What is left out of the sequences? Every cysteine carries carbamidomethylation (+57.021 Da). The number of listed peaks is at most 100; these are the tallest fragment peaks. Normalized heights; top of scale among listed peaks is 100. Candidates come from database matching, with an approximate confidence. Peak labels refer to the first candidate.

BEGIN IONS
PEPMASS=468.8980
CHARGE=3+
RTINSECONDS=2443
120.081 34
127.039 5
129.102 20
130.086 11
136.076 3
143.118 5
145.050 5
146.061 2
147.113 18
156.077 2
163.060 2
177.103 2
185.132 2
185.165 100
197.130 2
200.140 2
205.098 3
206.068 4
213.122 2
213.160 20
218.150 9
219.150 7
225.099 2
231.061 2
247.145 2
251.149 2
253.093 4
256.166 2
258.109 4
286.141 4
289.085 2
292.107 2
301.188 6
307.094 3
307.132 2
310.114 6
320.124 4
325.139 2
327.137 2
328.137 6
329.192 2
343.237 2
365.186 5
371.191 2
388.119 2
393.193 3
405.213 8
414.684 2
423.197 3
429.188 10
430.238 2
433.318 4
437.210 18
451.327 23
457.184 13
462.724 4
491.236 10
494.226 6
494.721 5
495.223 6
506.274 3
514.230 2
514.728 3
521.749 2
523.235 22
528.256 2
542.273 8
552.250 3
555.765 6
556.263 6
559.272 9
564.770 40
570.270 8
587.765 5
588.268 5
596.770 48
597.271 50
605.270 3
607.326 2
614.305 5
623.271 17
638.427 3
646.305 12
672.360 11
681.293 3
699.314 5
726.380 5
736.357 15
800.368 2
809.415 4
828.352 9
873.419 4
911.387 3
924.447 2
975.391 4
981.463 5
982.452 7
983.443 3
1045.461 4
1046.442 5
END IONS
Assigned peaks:
- y1, 147.11
- y2, 218.15
- y3, 365.19
- y4, 494.23
- y5, 623.27
- y6, 736.36
- y7, 873.42
- y7(2+), 437.21
- y8(2+), 494.72
- y9, 1045.46
- y9(2+), 523.24
- y10(2+), 596.77
- y11(2+), 646.31
- b2, 213.16
- y1-H2O, 129.10
- y1-NH3, 130.09
- y2-H2O, 200.14
- y3-CH4SO, 301.19
- y5-CH4SO, 559.27
- y6-CH4SO, 672.36
- y7-CH4SO, 809.42
- y7-CH4SO(2+), 405.21
- y8-CH4SO, 924.45
- y8-CH4SO(2+), 462.72
- y9-CH4SO, 981.46
- y9-CH4SO(2+), 491.24
- y9-H2O(2+), 514.23
- y10-CH4SO(2+), 564.77
- y10-H2O(2+), 587.77
- y11-CH4SO(2+), 614.31
- a2, 185.17
- int FG-CO, 177.10
- int FG, 205.10
- int VF-CO, 219.15
- int DH-CO, 225.10
- int VF, 247.15
- int HI, 251.15
- int DH, 253.09
- int GDH, 310.11
- int FGD, 320.12
- int GDHI, 423.20
- int FGDH, 457.18
- int DHIE, 495.22
- immonium F, 120.08
- y10-H2O(2+)+i, 588.27
- y10(2+)+i, 597.27
Match: LVFGDHIEEM[+15.9949]AK
Certainty: 99%
Mods: oxidation on M10
Formula: C62H97N15O20S

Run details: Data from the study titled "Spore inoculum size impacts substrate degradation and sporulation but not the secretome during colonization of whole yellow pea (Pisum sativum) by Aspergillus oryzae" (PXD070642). The study's record names Lathyrus oleraceus and Aspergillus oryzae RIB40. Conditions of this sample: material: aqueous extract of colonized pea; time: 7 days; medium: whole yellow pea (solid-state fermentation). The digesting enzyme was trypsin. Analysis was carried out on Orbitrap Exploris 480.